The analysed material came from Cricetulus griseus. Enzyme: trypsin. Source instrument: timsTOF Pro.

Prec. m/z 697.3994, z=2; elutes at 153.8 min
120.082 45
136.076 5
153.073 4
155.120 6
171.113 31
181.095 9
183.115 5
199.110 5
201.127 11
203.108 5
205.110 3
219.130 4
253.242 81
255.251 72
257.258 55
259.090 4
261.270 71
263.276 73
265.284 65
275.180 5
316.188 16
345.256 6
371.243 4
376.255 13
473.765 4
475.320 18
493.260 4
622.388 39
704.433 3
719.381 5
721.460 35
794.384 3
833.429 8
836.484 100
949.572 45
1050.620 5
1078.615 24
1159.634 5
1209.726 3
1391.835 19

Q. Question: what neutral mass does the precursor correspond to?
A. 1392.784 Da [(m/z − 1.00728) × 2].

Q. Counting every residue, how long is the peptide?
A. 10 amino acid residues.

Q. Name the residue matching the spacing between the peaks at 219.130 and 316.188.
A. The spacing of 97.058 matches proline (P), whose residue mass is 97.053.

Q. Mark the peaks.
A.
m/z 836.484: b5
m/z 120.082: imm(F)
m/z 949.572: b6
m/z 622.388: b3
m/z 721.460: b4
m/z 1078.615: b7
m/z 475.320: b2
m/z 316.188: y3
m/z 376.255: b1
m/z 201.127: y2-H2O
m/z 1050.620: a7
m/z 219.130: y2

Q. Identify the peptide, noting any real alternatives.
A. [TMTpro]-AVFVDLEPTV
P(correct): 0.99

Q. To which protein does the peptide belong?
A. Tubulin alpha-1A chain (TUBA1A, P68362), residues 65 to 74; the same sequence is also encoded elsewhere (other genes: 11).

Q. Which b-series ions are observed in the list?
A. b1, b2, b3, b4, b5, b6 and b7.